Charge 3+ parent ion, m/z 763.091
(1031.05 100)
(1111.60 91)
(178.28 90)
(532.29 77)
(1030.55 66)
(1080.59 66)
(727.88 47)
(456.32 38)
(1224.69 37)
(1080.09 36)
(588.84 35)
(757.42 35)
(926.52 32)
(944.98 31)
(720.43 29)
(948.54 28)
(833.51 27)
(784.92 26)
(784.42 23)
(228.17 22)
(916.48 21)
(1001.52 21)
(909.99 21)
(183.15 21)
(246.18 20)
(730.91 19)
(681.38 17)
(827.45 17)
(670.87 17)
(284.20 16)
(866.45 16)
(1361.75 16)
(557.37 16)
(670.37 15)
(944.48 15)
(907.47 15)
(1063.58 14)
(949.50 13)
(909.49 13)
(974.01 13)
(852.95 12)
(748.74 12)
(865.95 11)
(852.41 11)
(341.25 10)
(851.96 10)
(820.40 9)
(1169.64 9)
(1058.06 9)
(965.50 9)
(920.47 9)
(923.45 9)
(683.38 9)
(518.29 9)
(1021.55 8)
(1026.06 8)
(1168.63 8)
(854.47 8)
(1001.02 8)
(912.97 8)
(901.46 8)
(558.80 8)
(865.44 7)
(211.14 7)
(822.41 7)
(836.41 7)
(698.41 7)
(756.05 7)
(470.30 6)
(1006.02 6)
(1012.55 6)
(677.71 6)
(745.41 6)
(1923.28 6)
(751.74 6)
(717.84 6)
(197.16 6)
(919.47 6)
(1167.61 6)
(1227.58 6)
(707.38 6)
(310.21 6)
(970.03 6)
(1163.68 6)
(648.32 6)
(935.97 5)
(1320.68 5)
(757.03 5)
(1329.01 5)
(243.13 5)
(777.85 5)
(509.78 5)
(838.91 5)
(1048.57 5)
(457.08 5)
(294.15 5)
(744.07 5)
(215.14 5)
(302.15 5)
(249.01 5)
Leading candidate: KVLELDEVHIYDLYTPLVK (secure)
Calculated monoisotopic mass: 2286.2511 Da; Share of listed intensity explained: 68%; Protein match: Oligopeptidase PepF (pepF, O31605); Species: Bacillus subtilis; Measured neutral mass: 2286.251 Da; Order not shown by the fragments: P16-L17, V18-K19
Peak identities: 211.14 = b2-NH3, 215.14 = int LE-CO, 228.17 = b2, 243.13 = int LE, 246.18 = y2, 310.21 = int PLV, 341.25 = b3, 456.32 = y4, 470.30 = b4, 532.29 = b9²⁺, 557.37 = y5, 588.84 = b10²⁺, 670.37 = b11²⁺, 670.87 = b11²⁺ isotope, 681.38 = y11²⁺, 698.41 = b6, 720.43 = y6, 727.88 = b12²⁺, 730.91 = y12²⁺, 757.42 = precursor-NH3³⁺, 784.42 = b13²⁺, 784.92 = b13²⁺ isotope, 827.45 = b7, 833.51 = y7, 852.95 = y14²⁺, 865.95 = b14²⁺, 866.45 = b14²⁺ isotope, 907.47 = b15-H2O²⁺, 909.49 = y15²⁺, 909.99 = y15²⁺ isotope, 916.48 = b15²⁺, 926.52 = b8, 948.54 = y8, 965.50 = y16-NH3²⁺, 974.01 = y16²⁺, 1012.55 = b17-H2O²⁺, 1021.55 = b17²⁺, 1030.55 = y17²⁺, 1031.05 = y17²⁺ isotope, 1063.58 = b9, 1080.09 = y18²⁺, 1080.59 = y18²⁺ isotope, 1111.60 = y9, 1224.69 = y10, 1361.75 = y11

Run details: This sample is of Bacillus subtilis subsp. subtilis str. 168 origin. Sample conditions: strain: 168; material: cells, soluble proteome; treatment: in-cell crosslinking with DSSO; extract: crosslinked peptides enriched by cation exchange and size exclusion chromatography. Enzyme: trypsin. The data come from Orbitrap Fusion Lumos.